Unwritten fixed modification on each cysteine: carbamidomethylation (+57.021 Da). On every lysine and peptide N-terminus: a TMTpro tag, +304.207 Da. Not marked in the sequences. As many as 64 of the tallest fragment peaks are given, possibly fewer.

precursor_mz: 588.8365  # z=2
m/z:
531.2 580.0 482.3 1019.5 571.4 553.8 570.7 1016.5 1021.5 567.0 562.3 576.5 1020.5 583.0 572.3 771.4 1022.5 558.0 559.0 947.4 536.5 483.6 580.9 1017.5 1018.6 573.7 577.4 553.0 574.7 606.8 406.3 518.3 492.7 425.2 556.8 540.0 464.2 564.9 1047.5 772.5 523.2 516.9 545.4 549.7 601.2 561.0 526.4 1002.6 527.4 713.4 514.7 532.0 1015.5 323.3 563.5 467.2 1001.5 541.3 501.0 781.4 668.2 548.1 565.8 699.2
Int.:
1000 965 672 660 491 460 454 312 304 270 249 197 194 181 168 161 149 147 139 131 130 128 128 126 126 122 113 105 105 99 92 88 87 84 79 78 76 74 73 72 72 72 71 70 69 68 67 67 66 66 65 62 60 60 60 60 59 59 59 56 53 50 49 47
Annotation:
m/z 464.2: y4
m/z 601.2: y5 +H
m/z 771.4: y7 +GI
m/z 406.3: b1 +T
m/z 576.5: b3 +GI
m/z 713.4: b4 +H
m/z 1002.6: b7 +TST
m/z 580.0: precursor-18^2+
m/z 772.5: y7 13C
Top hit: TGIHTSTR [0.95]
Molecular formula: C43[13C]7H86N14[15N]2O16; Theoretical neutral mass: 1175.6583 Da; Matched intensity: 16%; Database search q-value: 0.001; Observed mass: 1175.658 Da; Residues the ladder does not order: G2-I3, T5-T7

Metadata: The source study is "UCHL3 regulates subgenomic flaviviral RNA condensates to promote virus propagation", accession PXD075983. The sample derives from Homo sapiens. Recorded for this sample: strain: HEK293; material: streptavidin pulldown of cell lysate; extract: biotinylated proteins (BASU proximity labelling, streptavidin enrichment); mixed conditions: ZIKV sfRNA-BoxB or control RNA motif, Zika virus or mock infection. Digestion enzyme: trypsin. Mass spectrometer Q Exactive HF, fragmentation CID. Low-resolution MS/MS; allow 0.5 m/z on fragment masses.